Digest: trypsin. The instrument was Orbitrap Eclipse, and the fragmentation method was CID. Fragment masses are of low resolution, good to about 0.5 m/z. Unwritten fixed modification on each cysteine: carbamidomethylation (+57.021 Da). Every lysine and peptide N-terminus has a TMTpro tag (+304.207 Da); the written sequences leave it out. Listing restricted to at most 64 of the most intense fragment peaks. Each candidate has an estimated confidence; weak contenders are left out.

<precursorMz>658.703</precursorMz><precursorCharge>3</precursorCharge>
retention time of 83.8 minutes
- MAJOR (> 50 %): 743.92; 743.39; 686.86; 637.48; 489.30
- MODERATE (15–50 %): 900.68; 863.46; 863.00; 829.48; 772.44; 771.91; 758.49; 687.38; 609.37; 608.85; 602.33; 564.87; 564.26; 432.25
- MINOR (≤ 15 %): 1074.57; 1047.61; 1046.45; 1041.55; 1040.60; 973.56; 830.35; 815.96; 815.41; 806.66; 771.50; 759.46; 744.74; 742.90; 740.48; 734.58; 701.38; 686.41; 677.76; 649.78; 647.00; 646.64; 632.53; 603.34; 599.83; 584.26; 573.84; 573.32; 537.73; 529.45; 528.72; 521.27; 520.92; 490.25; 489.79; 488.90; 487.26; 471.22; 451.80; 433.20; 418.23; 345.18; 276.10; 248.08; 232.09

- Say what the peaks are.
  232.09 is y2+, 345.18 is y3+, 418.23 is b1+, 432.25 is y4+, 433.20 is y4+ isotope, 471.22 is y5-H2O+, 489.30 is y5+, 564.26 is b9-H2O++, 573.32 is b9++, 599.83 is b10-H2O++, 602.33 is y6+, 603.34 is y6+ isotope, 608.85 is b10++, 637.48 is b11++, 686.86 is y15++ or b12++, 701.38 is y7+, 740.48 is y8-H2O+, 743.39 is b13++, 758.49 is y8+, 771.91 is b14++, 815.41 is b15++, 829.48 is y9+, 830.35 is y9+ isotope, 863.00 is b16-H2O++, 900.68 is b17++, 973.56 is b7+, 1074.57 is b8+

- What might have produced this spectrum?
  LSPNADATAAGVLGSLGR (0.99)